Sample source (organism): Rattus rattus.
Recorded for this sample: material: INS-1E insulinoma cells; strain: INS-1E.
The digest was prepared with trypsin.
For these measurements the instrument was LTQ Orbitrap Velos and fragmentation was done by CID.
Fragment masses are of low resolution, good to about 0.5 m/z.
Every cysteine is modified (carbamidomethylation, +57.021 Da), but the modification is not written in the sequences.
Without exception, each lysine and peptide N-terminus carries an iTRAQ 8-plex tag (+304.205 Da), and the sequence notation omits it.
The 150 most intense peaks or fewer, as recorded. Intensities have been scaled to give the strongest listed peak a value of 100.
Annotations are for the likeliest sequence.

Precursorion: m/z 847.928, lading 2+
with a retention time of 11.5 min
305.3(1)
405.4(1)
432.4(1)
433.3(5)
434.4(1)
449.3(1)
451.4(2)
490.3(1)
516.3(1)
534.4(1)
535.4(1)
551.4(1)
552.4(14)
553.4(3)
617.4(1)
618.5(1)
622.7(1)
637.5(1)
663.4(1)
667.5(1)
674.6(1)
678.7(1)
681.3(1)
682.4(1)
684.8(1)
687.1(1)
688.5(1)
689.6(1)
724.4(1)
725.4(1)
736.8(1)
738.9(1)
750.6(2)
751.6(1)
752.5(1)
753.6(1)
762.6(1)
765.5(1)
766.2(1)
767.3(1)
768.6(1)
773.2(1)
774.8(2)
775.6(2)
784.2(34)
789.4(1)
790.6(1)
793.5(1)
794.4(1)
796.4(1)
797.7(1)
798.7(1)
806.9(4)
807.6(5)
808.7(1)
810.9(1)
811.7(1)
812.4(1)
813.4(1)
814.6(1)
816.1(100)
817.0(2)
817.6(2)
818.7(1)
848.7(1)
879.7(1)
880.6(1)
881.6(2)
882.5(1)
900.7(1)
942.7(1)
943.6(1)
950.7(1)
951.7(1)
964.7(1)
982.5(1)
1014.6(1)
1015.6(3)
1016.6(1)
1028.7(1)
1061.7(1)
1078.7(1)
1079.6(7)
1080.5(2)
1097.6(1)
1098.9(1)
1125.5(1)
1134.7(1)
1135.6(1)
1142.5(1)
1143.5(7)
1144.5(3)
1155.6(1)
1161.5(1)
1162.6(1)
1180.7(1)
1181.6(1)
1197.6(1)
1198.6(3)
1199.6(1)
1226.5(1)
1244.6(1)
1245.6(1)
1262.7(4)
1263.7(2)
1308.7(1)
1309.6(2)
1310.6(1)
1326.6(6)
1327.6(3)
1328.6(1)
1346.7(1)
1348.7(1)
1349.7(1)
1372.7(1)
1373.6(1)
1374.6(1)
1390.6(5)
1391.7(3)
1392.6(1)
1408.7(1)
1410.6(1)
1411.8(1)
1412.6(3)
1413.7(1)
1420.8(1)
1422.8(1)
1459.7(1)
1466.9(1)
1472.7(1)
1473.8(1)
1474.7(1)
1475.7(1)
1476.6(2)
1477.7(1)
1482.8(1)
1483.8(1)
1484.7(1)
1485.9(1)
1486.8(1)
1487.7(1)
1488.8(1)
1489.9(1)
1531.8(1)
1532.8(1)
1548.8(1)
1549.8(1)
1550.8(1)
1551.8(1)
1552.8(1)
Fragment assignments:
m/z 451.4: y1
m/z 552.4: y2
m/z 553.4: y2 iso1
m/z 881.6: b5
m/z 882.5: b5 iso1
m/z 1262.7: y8
m/z 1263.7: y8 iso1
Rank 1: QTM[Oxidation]AEM[Oxidation]DTK - strong, 90%
Modified residues: oxidation on M3 and oxidation on M6
Elemental formula: C55[13C]14H119N17[15N]2O25S2
Monoisotopic mass: 1693.8476 Da
Matched intensity: 9%
Observed mass: 1693.841 Da